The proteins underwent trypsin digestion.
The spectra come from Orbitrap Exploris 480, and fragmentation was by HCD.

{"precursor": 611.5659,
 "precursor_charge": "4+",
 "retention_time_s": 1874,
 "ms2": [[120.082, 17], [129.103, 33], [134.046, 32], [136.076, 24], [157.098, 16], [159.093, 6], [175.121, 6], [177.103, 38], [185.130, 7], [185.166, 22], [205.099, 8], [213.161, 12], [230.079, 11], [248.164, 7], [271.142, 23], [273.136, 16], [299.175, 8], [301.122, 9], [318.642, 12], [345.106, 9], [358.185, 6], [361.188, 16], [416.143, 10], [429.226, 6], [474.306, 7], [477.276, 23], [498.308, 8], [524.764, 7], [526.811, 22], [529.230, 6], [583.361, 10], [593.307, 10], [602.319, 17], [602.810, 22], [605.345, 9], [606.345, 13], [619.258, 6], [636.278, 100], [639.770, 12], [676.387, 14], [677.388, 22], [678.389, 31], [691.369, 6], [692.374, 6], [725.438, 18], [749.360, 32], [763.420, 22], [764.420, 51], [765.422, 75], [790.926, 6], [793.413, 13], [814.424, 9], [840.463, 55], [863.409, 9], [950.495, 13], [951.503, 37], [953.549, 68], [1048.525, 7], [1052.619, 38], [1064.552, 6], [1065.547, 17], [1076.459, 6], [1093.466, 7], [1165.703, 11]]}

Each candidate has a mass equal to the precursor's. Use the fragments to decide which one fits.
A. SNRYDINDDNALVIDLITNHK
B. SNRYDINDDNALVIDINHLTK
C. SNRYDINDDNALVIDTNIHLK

B

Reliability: very high
Assignments:
| m/z | ion |
|---|---|
| 129.103 | y1-H2O |
| 136.076 | Imm-Y |
| 248.164 | y2 |
| 299.175 | internal NAL |
| 318.642 | b5++ |
| 345.106 | internal NDD |
| 358.185 | b3 |
| 416.143 | internal DDNA |
| 477.276 | y8++ |
| 498.308 | y4 |
| 526.811 | y9++ |
| 583.361 | y10++ |
| 619.258 | b5-NH3 |
| 636.278 | b5 |
| 639.770 | b11++ |
| 725.438 | y6 |
| 749.360 | b6 |
| 790.926 | y14++ |
| 840.463 | y7 |
| 863.409 | b7 |
| 953.549 | y8 |
| 1052.619 | y9 |
| 1093.466 | b9 |
| 1165.703 | y10 |
Likely co-fragmented peptide: GVNWSAMSVIR, charge 2, m/z 610.32; its peaks: b2 157.098, y1 175.121, b3 271.142, y4 474.306, y5 605.345, y6 676.387, y7 763.420